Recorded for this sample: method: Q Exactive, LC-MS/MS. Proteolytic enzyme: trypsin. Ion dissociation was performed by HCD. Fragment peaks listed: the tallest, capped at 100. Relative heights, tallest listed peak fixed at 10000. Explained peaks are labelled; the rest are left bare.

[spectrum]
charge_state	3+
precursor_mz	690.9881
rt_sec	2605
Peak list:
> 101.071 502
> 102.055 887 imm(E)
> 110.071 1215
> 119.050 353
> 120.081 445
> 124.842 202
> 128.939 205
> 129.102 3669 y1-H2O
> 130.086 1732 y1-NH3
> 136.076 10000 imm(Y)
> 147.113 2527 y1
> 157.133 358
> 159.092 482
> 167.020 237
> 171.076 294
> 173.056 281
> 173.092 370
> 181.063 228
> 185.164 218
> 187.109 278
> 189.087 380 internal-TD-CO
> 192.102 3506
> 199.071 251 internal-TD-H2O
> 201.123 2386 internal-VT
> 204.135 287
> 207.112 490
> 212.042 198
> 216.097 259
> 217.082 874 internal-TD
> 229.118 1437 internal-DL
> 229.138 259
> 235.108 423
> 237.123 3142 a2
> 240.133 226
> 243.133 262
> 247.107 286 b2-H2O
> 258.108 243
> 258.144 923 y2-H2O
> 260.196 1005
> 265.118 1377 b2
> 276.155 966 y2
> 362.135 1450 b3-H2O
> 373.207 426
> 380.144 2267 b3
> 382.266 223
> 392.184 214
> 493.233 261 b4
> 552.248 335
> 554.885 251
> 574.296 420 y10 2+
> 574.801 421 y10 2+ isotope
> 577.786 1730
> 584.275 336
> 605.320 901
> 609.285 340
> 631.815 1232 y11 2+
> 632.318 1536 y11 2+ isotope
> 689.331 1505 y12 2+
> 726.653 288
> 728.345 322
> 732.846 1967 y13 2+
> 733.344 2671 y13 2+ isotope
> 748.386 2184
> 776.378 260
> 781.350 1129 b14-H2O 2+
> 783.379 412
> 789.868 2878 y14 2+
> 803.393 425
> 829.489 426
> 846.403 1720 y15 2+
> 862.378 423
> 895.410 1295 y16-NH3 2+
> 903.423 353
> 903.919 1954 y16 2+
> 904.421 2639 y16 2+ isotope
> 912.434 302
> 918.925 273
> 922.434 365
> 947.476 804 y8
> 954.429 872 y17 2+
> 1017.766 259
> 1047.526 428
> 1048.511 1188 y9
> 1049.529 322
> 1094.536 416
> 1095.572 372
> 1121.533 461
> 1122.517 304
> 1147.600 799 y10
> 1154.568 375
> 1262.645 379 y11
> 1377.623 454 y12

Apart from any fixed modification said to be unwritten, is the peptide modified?
Yes - deamidation on N7.

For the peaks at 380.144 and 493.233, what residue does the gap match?
The peaks are 113.089 apart, matching leucine or isoleucine (L/I) with residue mass 113.084.

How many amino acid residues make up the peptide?
Residue count: 18.

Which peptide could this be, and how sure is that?
  YTDLNSN(+0.98)DVTGLRESEEK [near certain, 98%]